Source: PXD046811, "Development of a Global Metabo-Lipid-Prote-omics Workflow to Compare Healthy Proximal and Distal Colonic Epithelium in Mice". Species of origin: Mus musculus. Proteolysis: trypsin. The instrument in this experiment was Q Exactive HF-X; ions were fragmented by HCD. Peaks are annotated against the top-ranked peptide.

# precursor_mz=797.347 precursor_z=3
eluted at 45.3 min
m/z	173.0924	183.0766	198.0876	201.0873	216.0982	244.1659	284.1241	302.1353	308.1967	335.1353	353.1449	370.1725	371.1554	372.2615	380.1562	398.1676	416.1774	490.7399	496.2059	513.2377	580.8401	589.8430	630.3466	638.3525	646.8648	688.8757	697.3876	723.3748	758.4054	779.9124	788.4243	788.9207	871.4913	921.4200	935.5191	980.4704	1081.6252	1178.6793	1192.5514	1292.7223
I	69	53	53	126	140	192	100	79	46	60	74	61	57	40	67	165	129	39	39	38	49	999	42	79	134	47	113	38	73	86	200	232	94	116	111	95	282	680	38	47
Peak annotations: 201.09 b2; 921.42 y16++; 980.47 y8; 173.09 a2; 371.16 b4-H2O; 183.08 b2-H2O; 490.74 y8++; 1192.55 y10
Top hit: EASTC[Carbamidomethyl]PDVSHNPDPC[Carbamidomethyl]SLNPHR [tentative, 60%]; or something else [tentative, 40%]
Observed mass: 2389.019 Da
Apparently also in the isolation window: EATNPPIIQEEKPK (2+), giving 244.17 y2; 302.14 b3; 372.26 y3; 416.18 b4; 630.35 y5; 758.41 y6; 871.49 y7; 1081.63 y9; 1178.68 y10; 1292.72 y11